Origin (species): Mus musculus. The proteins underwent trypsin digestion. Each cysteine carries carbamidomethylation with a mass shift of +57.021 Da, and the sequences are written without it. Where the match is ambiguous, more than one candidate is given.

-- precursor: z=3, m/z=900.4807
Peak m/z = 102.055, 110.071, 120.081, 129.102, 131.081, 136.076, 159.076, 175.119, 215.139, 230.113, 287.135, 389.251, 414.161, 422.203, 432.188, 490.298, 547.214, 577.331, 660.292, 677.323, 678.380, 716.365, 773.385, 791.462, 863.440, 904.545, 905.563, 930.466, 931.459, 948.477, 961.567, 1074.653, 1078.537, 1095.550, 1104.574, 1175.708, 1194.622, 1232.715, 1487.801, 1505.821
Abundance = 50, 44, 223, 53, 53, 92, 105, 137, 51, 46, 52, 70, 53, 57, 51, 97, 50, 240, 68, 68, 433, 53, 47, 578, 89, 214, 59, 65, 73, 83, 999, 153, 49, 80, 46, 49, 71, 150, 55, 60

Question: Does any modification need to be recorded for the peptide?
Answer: No.

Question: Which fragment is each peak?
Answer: y1+ = 175.12; y3+ = 389.25; y4+ = 490.30; y5+ = 577.33; y6+ = 678.38; y7+ = 791.46; y8+ = 904.55; y9+ = 961.57; y10+ = 1074.65; y11+ = 1175.71; y12+ = 1232.72; y15+ = 1505.82; b2+ = 159.08; b3+ = 230.11; b4+ = 287.14; b7+ = 677.32; b10+ = 948.48; b11+ = 1095.55; b12+ = 1194.62; y15-H2O+ = 1487.80; b5-H2O+ = 432.19; b6-NH3+ = 547.21; b7-NH3+ = 660.29; b10-H2O+ = 930.47; b10-NH3+ = 931.46; a2+ = 131.08; internal LT = 215.14; imm E = 102.06; imm F = 120.08; imm Y = 136.08

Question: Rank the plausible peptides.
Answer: SAAGYNLTGLFVGSEGTLGIITSTTLR (confidence 0.99)